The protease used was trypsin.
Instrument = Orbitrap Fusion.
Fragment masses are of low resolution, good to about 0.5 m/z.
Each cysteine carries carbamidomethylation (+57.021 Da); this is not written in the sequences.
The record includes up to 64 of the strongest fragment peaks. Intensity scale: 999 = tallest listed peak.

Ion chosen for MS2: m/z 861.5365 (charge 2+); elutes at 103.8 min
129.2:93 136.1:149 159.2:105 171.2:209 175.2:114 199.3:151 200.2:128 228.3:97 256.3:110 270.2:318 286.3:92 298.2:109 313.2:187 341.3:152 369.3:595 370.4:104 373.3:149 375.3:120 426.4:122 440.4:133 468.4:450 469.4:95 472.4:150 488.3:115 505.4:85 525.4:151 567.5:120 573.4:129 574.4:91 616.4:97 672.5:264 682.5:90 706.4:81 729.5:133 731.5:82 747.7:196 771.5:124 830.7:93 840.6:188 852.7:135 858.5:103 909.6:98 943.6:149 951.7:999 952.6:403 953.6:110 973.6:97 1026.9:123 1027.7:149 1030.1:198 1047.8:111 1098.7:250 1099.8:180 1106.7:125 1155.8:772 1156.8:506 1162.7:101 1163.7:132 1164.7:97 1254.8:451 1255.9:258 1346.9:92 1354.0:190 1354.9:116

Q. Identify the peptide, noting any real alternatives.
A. VAVVVVGFPATPLLLAR
Assignment confidence: confident, 99%

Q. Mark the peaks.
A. 951.7 = y9, 1155.8 = y11, 369.3 = b4, 1156.8 = y11 13C, 1254.8 = y12, 468.4 = b5, 952.6 = y9 13C, 270.2 = b3, 1255.9 = y12 13C, 1098.7 = y10, 171.2 = b2, 1354.0 = y13, 840.6 = a9, 1099.8 = y10 13C, 341.3 = a4 or y3-H2O, 472.4 = y4, 852.7 = p-H2O++, 440.4 = a5, 771.5 = b8, 567.5 = b6, 1354.9 = y13 13C, 175.2 = y1, 370.4 = b4 13C, 469.4 = b5 13C, 682.5 = y6

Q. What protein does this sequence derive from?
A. Long chain base biosynthesis protein 2a (LCB2a, Q9LSZ9), residues 423 to 439; it is shared, with other genes numbering 1.

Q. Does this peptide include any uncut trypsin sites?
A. None were missed.

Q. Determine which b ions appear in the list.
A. b2, b3, b4, b5, b6 and b8.

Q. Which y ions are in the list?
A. y1, y4, y6, y9, y10, y11, y12 and y13.